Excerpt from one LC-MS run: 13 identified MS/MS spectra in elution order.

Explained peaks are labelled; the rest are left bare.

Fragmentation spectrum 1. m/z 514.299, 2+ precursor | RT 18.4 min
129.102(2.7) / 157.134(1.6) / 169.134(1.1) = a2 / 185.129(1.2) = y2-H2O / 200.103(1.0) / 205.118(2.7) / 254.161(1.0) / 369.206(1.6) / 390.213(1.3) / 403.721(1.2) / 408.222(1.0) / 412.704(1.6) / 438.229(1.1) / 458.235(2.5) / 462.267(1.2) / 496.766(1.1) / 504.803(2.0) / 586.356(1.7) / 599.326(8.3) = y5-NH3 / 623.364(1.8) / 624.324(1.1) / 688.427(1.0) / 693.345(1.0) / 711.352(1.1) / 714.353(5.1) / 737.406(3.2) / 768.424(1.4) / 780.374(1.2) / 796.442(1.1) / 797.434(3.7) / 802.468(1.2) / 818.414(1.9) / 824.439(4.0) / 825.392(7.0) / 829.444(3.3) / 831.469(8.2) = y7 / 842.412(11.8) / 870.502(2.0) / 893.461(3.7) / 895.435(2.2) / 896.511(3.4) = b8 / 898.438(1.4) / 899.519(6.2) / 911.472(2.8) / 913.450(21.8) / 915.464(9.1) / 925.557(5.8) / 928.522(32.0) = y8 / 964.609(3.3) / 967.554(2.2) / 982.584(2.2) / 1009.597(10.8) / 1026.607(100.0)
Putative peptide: VPSKRQEAL
Assignment confidence: 90%
Lower-ranked matches: none in contention
Modifications: none
Chemical formula: C44H78N14O14
Calculated mass: 1026.5822 Da
Bond coverage: 3 of 8
Probably mixed in: IPRQQNSSV (2+, m/z 514.78): y2 at 205.118 | b5 at 623.364 | b6 at 737.406 | y7 at 818.414 | b7 at 824.439 | b8 at 911.472 | y8 at 915.464

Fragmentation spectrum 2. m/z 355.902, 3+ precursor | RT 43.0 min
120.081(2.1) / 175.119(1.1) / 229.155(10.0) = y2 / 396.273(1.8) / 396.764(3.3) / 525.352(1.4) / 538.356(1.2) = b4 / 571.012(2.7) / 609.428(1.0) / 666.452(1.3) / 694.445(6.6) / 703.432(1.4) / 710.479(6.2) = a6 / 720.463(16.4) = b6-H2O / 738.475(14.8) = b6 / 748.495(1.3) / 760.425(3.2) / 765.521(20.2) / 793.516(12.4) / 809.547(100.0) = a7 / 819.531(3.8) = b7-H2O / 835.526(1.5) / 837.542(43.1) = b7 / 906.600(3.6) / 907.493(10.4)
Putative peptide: KRPRVTVPL
Assignment confidence: 90%
Lower-ranked matches: none in contention
Modifications: none
Chemical formula: C48H88N16O11
Calculated mass: 1064.6818 Da
Bond coverage: 3 of 8

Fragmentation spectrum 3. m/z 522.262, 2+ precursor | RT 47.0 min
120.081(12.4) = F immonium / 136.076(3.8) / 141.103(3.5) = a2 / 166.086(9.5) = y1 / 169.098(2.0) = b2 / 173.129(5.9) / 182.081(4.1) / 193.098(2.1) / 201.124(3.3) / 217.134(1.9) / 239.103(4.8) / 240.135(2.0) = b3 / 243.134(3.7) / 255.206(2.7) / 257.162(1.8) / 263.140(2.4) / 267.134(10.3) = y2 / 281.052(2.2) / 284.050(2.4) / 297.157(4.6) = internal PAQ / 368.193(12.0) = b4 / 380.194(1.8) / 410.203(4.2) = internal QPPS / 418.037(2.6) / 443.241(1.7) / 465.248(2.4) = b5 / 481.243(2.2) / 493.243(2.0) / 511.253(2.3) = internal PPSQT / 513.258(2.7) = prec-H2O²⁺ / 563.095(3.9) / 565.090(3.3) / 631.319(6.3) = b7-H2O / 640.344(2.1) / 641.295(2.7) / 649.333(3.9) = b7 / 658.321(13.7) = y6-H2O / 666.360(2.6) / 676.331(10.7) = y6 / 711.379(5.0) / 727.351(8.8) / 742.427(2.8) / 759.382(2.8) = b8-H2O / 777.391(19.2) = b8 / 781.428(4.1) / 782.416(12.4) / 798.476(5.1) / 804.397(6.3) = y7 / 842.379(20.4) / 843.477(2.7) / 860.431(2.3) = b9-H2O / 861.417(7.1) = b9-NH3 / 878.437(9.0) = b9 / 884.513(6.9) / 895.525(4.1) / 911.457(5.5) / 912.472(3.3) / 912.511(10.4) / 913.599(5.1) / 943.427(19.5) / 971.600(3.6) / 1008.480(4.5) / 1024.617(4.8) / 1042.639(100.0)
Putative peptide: APAQPPSQTF
Assignment confidence: 99%
Lower-ranked matches: none in contention
Modifications: none
Chemical formula: C47H70N12O15
Calculated mass: 1042.5084 Da
Bond coverage: 7 of 9

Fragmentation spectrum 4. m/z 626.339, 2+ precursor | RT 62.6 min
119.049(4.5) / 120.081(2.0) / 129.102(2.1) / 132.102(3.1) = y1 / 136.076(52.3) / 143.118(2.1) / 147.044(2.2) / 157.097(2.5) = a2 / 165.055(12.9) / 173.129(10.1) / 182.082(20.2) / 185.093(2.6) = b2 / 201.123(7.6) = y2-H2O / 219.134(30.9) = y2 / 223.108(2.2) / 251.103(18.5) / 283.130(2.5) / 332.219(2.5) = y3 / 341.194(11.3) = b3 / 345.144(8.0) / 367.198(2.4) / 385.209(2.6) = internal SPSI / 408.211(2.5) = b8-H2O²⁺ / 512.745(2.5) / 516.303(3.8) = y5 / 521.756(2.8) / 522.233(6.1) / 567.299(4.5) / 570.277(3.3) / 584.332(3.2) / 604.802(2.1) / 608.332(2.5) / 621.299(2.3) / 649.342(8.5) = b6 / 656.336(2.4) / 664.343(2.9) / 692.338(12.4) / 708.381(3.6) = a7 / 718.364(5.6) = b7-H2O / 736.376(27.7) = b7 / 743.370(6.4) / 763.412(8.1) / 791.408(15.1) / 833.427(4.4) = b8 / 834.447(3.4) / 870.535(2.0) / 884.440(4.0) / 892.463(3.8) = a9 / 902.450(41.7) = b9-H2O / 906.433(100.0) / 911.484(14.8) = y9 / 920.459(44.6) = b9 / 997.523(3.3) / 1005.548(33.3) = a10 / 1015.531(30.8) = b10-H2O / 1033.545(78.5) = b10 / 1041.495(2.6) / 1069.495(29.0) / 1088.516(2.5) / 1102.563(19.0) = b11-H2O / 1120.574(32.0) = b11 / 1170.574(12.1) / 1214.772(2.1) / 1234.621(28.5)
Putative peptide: SPRPPNSPSISI
Assignment confidence: 99%
Lower-ranked matches: none in contention
Modifications: none
Chemical formula: C54H90N16O18
Calculated mass: 1250.6619 Da
Bond coverage: 8 of 11
Probably mixed in: YSDRVAVDYY (2+, m/z 625.79): y1 at 182.082 | b2 at 251.103 | y2 at 345.144 | b4 at 522.233 | b5 at 621.299 | b6 at 692.338 | b7 at 791.408 | b8 at 906.433 | b9 at 1069.495

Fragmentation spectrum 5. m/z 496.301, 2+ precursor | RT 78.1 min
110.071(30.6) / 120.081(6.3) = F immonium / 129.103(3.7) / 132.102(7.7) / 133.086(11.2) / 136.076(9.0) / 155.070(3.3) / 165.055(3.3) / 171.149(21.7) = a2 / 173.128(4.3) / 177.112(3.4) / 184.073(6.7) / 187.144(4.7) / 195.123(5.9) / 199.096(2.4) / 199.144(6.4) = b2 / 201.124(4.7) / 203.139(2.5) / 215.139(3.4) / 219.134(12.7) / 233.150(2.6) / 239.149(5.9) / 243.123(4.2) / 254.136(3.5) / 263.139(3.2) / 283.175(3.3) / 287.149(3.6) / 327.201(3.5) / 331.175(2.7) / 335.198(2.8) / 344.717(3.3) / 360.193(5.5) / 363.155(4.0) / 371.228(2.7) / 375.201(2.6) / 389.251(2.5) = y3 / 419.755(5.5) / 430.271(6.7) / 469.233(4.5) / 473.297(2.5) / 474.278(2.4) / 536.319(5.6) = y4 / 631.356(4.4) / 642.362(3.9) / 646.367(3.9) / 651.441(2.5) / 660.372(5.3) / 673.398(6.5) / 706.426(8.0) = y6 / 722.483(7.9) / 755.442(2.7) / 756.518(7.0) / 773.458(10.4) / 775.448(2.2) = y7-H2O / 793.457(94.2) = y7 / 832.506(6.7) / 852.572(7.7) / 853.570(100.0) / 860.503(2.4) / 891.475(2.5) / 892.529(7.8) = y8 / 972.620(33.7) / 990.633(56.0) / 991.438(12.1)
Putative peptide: VVSGLFLTR
Assignment confidence: 99%
Lower-ranked matches: none in contention
Modifications: none
Chemical formula: C46H78N12O12
Calculated mass: 990.5862 Da
Bond coverage: 5 of 8

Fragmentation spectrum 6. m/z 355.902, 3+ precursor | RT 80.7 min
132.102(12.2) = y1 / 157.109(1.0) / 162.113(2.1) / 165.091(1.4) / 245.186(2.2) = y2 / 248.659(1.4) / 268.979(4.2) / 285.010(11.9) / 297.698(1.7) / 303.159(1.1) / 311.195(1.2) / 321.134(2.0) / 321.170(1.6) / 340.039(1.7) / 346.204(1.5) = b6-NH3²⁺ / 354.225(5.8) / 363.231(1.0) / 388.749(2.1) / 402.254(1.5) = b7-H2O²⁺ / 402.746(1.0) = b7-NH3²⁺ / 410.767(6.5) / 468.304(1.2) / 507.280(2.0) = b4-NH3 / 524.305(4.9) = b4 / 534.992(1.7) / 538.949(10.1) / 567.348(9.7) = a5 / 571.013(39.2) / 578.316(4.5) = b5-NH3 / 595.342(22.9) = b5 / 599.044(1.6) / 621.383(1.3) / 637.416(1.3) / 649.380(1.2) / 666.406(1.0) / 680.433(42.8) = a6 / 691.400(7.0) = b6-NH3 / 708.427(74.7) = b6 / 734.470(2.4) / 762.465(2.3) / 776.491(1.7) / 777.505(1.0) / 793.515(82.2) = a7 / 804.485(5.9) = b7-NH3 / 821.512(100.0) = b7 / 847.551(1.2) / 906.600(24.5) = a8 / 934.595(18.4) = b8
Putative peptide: RPRNALLLL
Assignment confidence: 99%
Lower-ranked matches: none in contention
Modifications: none
Chemical formula: C48H88N16O11
Calculated mass: 1064.6818 Da
Bond coverage: 5 of 8

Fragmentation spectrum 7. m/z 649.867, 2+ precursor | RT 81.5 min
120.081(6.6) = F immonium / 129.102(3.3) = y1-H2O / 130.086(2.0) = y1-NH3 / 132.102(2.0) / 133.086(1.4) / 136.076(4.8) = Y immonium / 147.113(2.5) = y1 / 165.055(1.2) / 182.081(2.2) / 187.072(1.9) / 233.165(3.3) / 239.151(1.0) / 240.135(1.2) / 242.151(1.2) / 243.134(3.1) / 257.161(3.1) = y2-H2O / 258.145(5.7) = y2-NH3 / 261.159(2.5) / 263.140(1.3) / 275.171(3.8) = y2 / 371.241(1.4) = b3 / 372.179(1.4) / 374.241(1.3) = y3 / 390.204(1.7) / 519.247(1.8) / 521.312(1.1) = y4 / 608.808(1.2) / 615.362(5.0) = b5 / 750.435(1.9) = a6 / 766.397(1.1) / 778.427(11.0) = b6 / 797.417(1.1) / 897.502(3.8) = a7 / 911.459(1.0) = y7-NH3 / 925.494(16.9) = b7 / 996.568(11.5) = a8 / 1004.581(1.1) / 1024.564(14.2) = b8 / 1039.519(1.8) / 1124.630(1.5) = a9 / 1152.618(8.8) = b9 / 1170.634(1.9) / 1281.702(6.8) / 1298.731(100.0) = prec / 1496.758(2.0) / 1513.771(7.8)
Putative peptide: RTLPFYFVQK
Assignment confidence: 99%
Lower-ranked matches: none in contention
Modifications: none
Chemical formula: C64H95N15O14
Calculated mass: 1297.7183 Da
Bond coverage: 6 of 9

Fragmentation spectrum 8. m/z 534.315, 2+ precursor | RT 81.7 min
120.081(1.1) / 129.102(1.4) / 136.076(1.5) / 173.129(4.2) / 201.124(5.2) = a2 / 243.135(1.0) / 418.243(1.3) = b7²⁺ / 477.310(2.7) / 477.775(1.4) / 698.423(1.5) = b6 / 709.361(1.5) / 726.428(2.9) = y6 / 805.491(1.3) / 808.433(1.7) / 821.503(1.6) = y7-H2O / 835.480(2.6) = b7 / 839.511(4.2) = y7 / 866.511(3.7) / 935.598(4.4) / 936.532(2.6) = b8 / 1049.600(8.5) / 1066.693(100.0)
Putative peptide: DILSRIHTI
Assignment confidence: 90%
Lower-ranked matches: none in contention
Modifications: none
Chemical formula: C47H82N14O14
Calculated mass: 1066.6135 Da
Bond coverage: 5 of 8

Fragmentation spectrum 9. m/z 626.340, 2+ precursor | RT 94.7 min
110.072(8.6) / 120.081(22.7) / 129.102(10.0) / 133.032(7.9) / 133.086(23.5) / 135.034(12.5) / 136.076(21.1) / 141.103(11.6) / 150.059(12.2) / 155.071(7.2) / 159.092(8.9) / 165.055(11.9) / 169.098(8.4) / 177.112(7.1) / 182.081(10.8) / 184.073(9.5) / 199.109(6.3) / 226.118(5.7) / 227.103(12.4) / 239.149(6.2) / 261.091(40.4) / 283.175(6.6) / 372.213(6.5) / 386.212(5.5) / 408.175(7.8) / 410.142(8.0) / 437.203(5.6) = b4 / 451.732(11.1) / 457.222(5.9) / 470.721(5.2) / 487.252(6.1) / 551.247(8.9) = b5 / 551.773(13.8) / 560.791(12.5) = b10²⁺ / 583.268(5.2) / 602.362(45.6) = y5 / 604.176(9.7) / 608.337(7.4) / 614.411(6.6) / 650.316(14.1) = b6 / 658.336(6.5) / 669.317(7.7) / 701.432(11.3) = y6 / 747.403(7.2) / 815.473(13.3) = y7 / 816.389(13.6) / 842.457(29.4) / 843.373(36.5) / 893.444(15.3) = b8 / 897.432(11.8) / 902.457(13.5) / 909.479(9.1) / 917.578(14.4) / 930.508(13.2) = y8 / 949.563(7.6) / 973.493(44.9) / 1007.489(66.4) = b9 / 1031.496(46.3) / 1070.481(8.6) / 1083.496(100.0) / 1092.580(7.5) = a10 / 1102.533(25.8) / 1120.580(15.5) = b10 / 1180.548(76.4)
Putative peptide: (pyro)-QPIDNVSRNLL
Assignment confidence: 99%
Lower-ranked matches: none in contention
Modifications: cyclisation to pyroglutamate on the N-terminus
Chemical formula: C54H90N16O18
Calculated mass: 1250.6619 Da
Bond coverage: 7 of 10

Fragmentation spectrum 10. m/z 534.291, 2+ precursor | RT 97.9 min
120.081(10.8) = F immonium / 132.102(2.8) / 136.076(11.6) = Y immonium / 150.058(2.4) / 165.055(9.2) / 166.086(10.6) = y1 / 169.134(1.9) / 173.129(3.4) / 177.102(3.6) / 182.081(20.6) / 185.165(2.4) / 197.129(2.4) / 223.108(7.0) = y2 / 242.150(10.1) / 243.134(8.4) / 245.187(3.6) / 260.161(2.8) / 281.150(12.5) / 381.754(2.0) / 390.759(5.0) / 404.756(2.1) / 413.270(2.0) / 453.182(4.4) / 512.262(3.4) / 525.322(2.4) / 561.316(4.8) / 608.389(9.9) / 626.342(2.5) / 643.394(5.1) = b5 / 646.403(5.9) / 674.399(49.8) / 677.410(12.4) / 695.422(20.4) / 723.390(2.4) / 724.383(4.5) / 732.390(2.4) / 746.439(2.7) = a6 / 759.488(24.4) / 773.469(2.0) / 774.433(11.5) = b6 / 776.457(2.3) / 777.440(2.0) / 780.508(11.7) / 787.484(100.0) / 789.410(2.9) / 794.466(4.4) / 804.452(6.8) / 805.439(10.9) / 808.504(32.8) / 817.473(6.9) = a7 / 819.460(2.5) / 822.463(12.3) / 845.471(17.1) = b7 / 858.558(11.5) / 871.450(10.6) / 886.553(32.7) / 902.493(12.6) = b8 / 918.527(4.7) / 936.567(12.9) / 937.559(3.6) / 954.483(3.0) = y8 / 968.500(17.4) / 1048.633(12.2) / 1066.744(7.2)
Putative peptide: LPRYIMAGF
Assignment confidence: 90%
Lower-ranked matches: none in contention
Modifications: none
Chemical formula: C51H78N12O11S
Calculated mass: 1066.5634 Da
Bond coverage: 5 of 8

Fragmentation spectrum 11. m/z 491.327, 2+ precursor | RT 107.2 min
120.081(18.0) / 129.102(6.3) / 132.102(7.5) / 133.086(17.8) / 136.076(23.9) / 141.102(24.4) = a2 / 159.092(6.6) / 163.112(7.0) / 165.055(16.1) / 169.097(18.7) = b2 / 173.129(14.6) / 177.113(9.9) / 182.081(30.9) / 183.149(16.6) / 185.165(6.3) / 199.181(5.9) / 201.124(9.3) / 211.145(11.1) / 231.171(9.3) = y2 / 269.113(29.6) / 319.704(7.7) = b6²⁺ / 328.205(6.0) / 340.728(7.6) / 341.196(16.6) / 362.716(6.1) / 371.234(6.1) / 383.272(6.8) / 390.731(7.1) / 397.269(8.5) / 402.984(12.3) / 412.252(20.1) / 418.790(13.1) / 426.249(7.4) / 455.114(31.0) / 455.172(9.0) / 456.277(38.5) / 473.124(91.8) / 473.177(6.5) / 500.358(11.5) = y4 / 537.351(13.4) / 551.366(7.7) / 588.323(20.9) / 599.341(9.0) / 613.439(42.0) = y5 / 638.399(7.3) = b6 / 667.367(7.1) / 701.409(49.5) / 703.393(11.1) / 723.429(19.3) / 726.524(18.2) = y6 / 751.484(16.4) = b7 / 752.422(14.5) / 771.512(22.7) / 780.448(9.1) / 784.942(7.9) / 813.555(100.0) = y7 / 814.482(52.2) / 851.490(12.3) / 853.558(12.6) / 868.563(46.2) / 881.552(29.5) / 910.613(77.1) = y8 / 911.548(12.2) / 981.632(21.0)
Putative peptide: APSLLRIIV
Assignment confidence: 99%
Lower-ranked matches: none in contention
Modifications: none
Chemical formula: C46H84N12O11
Calculated mass: 980.6383 Da
Bond coverage: 7 of 8

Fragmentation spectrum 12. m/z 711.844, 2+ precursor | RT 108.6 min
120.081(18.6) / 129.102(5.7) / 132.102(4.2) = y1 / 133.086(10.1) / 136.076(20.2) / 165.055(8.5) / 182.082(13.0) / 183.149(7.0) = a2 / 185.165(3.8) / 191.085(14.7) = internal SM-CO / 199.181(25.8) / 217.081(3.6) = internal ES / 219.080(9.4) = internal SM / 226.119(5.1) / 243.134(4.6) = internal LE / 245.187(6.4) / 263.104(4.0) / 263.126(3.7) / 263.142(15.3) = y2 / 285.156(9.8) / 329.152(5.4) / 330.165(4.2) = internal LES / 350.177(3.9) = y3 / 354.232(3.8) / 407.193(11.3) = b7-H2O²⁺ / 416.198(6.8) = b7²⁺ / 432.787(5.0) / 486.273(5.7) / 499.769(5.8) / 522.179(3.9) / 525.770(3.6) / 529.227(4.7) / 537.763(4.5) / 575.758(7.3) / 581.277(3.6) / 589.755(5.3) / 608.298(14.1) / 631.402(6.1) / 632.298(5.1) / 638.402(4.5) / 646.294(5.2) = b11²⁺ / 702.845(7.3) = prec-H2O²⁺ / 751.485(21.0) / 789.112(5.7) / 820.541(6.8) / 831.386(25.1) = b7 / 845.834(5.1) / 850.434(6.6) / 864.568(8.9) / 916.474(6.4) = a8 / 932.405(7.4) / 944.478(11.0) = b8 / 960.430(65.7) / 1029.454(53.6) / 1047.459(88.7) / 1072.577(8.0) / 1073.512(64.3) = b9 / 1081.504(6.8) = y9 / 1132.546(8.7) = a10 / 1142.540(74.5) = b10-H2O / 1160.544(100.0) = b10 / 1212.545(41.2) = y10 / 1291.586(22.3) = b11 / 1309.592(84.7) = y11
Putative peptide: IPMDRSMLESML
Assignment confidence: 99%
Lower-ranked matches: none in contention
Modifications: none
Chemical formula: C59H103N15O19S3
Calculated mass: 1421.6717 Da
Bond coverage: 8 of 11

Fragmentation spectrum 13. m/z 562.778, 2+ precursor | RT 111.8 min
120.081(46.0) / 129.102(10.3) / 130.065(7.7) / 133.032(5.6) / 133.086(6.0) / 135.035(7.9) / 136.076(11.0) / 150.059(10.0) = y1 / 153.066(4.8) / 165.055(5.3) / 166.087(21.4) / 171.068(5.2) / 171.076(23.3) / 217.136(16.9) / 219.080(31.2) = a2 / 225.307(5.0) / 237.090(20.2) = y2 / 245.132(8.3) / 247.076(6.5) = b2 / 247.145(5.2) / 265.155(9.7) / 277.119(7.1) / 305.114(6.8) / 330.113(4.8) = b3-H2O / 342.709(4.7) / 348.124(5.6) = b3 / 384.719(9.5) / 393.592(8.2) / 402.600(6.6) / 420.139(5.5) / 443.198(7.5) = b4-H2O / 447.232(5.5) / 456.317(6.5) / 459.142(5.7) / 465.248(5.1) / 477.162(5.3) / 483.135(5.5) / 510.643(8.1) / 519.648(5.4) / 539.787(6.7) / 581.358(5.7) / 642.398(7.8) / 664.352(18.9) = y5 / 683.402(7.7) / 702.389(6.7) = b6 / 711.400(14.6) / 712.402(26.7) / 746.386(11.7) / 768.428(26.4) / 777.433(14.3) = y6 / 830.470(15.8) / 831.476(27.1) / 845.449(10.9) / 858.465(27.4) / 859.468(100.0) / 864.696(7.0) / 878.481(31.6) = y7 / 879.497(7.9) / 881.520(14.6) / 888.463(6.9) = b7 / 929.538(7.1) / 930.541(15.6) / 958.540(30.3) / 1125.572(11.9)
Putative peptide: DMTLKIWSM
Assignment confidence: 99%
Lower-ranked matches: none in contention
Modifications: none
Chemical formula: C50H81N11O14S2
Calculated mass: 1123.5406 Da
Bond coverage: 6 of 8

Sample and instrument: The sample is from Homo sapiens. Sample conditions: material: primary tumor tissue (colon); clinical group: colorectal adenocarcinoma; extract: HLA class I peptides (W6/32 immunoprecipitation). The workflow contained no protease digestion step. The data come from Orbitrap Ascend.